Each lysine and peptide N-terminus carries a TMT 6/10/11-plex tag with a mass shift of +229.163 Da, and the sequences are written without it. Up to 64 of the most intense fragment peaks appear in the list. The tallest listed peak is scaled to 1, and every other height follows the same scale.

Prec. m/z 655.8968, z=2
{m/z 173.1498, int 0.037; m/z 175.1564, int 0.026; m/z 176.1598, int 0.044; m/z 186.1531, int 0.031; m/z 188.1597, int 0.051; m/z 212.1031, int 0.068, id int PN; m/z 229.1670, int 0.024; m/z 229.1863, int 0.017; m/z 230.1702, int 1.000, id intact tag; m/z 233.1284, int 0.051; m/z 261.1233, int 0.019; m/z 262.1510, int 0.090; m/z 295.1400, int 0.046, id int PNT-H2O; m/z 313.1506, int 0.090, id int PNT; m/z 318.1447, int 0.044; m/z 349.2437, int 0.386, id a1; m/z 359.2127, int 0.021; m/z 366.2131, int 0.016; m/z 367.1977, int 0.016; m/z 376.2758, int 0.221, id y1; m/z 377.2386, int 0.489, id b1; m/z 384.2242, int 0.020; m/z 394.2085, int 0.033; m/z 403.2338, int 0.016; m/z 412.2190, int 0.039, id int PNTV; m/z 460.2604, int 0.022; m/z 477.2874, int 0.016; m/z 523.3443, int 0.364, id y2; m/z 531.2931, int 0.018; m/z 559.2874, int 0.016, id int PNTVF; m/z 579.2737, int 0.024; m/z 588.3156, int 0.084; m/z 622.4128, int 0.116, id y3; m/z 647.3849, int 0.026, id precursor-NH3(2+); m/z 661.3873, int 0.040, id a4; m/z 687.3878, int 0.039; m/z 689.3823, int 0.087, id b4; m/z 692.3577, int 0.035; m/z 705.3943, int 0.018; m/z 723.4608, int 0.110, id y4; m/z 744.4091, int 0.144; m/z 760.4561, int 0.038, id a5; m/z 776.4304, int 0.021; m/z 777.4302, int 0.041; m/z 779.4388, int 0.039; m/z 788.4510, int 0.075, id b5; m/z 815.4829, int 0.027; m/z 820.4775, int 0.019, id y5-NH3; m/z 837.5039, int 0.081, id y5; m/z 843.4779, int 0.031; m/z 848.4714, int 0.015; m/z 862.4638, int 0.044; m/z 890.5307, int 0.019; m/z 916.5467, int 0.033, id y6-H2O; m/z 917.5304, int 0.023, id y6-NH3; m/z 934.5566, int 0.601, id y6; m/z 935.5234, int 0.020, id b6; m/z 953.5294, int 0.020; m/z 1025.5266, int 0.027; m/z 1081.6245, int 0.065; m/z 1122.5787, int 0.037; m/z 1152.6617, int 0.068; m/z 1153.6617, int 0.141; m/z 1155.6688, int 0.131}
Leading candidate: FPNTVFK
Chance of being right: 0.99
Modifications: only the fixed ones; Precursor error: -0.7 ppm; Share of listed intensity explained: 70%; Cleavages seen: 6 of 6; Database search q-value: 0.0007; Source protein: Luciferin 4-monooxygenase (pdgy, Q9VXZ8); Neutral mass: 1309.779 Da; Stretches of unproven order: none

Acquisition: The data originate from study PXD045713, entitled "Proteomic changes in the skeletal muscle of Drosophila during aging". This sample is of Drosophila melanogaster origin. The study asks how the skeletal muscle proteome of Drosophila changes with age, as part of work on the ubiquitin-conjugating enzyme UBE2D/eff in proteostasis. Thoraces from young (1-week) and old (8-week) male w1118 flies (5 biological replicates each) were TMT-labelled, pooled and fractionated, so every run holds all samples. Experimental condition: run type: fraction series; strain: w1118; material: thorax (skeletal muscle), male; mixed conditions: age 1 week and 8 weeks; fraction: 15. Protein digestion was performed with trypsin. Peptides were fragmented with HCD and the spectra were recorded on Orbitrap Fusion.